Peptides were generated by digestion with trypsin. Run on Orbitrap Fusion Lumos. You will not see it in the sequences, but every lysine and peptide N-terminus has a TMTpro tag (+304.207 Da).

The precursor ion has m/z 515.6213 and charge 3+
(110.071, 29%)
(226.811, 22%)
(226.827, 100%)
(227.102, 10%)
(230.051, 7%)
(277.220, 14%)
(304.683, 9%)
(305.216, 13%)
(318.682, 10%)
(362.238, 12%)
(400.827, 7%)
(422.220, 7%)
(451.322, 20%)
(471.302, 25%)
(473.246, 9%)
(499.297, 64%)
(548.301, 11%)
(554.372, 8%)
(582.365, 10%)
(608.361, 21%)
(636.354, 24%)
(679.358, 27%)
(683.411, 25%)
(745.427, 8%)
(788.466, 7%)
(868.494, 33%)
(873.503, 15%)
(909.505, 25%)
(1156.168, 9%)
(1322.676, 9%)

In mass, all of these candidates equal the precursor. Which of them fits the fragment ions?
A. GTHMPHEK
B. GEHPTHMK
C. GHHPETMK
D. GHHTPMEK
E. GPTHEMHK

Answer: C

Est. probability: 0.99
Ions assigned:
110.071 imm. H
227.102 PE internal
305.216 tag ion
318.682 b3(2+)
362.238 b1
451.322 y1
471.302 a2
473.246 b6-H2O(2+)
499.297 b2
582.365 y2
608.361 a3
636.354 b3
683.411 y3
909.505 y5